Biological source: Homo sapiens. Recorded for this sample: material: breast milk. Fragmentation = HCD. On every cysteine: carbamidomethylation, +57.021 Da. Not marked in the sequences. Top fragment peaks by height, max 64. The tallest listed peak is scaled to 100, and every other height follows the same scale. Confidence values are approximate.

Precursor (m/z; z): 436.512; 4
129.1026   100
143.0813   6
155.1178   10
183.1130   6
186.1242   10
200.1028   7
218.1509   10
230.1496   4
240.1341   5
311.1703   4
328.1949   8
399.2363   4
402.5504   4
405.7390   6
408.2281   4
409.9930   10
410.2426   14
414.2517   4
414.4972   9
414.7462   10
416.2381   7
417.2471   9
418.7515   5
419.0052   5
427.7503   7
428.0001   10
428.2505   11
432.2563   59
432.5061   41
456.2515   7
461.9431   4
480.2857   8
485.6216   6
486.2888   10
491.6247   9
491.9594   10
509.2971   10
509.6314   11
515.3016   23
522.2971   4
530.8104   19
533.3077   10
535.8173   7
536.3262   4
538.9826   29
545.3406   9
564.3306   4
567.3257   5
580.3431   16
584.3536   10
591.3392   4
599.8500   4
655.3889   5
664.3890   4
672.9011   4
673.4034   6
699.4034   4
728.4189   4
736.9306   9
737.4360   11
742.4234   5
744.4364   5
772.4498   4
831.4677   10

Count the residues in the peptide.
Residue count: 18.

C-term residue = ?
That is alanine (A).

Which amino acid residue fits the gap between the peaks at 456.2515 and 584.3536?
A difference of 128.1021 is observed; it matches lysine (K), residue mass 128.0950.

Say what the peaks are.
143.0813: internal AA, 183.1130: b2-NH3+, 186.1242: internal GK, 200.1028: internal AQ, 218.1509: y2+, 230.1496: internal TK, 311.1703: b4-NH3+, 328.1949: b4+, 399.2363: b5+, 416.2381: y8++, 417.2471: y4+, 432.2563: precursor-NH3++++, 432.5061: precursor-NH3++++ 13C, 456.2515: b6+, 480.2857: y9++, 491.6247: y15+++, 491.9594: y15+++ 13C, 509.2971: b16+++, 509.6314: b16+++ 13C, 515.3016: y16+++, 522.2971: y10-NH3++, 530.8104: y10++, 535.8173: b12++, 538.9826: y17+++, 545.3406: y5+, 567.3257: b7-NH3+, 580.3431: y11++, 584.3536: b7+, 591.3392: b13-NH3++, 599.8500: b13++, 655.3889: b14-NH3++, 664.3890: y13-NH3++, 672.9011: y13++, 673.4034: y6+, 728.4189: y15-NH3++, 736.9306: y15++, 737.4360: y15++ 13C, 744.4364: y7+, 772.4498: y16++, 831.4677: y8+

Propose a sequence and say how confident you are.
1) KAAGAGKVTKSAQKAQKA	high

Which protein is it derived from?
Elongation factor 1-alpha 1 (EEF1A1, P68104), residues 444 to 461; it is shared, with other genes numbering 1.